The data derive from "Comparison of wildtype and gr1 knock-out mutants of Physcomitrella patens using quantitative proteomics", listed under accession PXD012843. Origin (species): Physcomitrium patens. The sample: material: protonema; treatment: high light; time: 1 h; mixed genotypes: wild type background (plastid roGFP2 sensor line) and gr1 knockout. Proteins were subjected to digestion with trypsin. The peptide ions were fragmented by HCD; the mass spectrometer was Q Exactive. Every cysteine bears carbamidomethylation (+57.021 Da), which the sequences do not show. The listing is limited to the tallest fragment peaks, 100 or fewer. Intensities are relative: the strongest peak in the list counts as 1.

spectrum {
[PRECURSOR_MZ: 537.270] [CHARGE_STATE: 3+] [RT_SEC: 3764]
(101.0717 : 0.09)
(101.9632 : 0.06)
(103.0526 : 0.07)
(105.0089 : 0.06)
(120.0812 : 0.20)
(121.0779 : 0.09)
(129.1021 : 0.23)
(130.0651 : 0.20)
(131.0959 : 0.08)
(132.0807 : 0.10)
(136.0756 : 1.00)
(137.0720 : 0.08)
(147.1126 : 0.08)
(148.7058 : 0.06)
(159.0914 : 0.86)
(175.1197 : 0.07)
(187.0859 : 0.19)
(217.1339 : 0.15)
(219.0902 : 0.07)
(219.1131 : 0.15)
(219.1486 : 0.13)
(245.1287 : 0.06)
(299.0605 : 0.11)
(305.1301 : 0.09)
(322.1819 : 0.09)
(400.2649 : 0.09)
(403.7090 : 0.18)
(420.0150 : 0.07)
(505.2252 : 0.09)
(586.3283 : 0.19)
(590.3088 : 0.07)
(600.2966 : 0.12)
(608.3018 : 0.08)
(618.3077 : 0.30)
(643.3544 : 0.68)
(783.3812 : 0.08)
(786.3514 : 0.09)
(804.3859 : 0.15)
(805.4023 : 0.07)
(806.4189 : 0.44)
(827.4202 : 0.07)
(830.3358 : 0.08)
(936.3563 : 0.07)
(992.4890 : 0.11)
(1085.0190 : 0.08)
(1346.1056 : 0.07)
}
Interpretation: KSSDSIWYGADRPK
Probability correct: 99%
Mods: none; Elemental formula: C71H108N20O23; Theoretical neutral mass: 1608.7896 Da; Bonds covered: 7 of 13; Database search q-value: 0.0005; Specificity: one end was not made by the enzyme; Residues the ladder does not order: K1-S5, A10-D11, R12-P13
Fragment annotation:
| m/z | ion |
|---|---|
| 129.1021 | y1-H2O |
| 136.0756 | Y immonium |
| 147.1126 | y1 |
| 159.0914 | W immonium |
| 322.1819 | y6(2+) |
| 400.2649 | y3 |
| 403.7090 | y7(2+) |
| 505.2252 | b5 |
| 586.3283 | y5 |
| 590.3088 | a6 |
| 600.2966 | b6-H2O |
| 618.3077 | b6 |
| 643.3544 | y6 |
| 804.3859 | b7 |
| 805.4023 | prec(2+) |
| 806.4189 | y7 |
| 992.4890 | y8 |